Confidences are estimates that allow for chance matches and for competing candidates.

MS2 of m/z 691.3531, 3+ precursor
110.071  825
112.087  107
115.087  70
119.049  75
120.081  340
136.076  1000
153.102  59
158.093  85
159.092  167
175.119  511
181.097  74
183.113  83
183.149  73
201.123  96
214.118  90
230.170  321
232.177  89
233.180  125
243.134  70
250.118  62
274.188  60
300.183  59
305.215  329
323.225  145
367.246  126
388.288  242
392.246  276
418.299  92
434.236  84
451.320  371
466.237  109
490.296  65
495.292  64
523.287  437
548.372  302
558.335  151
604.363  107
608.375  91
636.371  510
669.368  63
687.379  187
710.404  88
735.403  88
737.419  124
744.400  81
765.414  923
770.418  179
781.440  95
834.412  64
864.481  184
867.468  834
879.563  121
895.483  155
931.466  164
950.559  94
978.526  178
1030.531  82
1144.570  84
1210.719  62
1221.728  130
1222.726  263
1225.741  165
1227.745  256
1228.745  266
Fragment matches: imm. R-NH3 (112.087); imm. Y (136.076); y1-NH3 (158.093); y1 (175.119); y2 (274.188); whole tag (305.215); b1 (392.246); y8-CH4SO²⁺ (434.236); y8²⁺ (466.237); a2 (495.292); b2 (523.287); y5 (558.335); a3 (608.375); b3 (636.371); y6-H2O (669.368); y6 (687.379); a4 (737.419); b4 (765.414); y7-CH4SO (770.418); y7 (834.412); b5 (864.481); y8-CH4SO (867.468); y8 (931.466); b6 (978.526); y9-CH4SO (1030.531); y10-CH4SO (1144.570)
Best match: [TMTpro]-SMLEVNYPM[Oxidation]ENGIVR - high
Formula: C83[13C]7H147N21[15N]2O28S2 | Calculated mass: 2071.0403 Da | Mass error: -1.4 ppm | Backbone bonds with an ion: 12 of 14 | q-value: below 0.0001 | Measured neutral mass: 2071.037 Da | Residues the ladder does not order: N11-I13

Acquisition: Source species: Homo sapiens. Experimental condition: strain: LNCaP; material: nuclear lysate. Digestion of the proteins employed trypsin. Spectra from Orbitrap Exploris 480, fragmentation method HCD.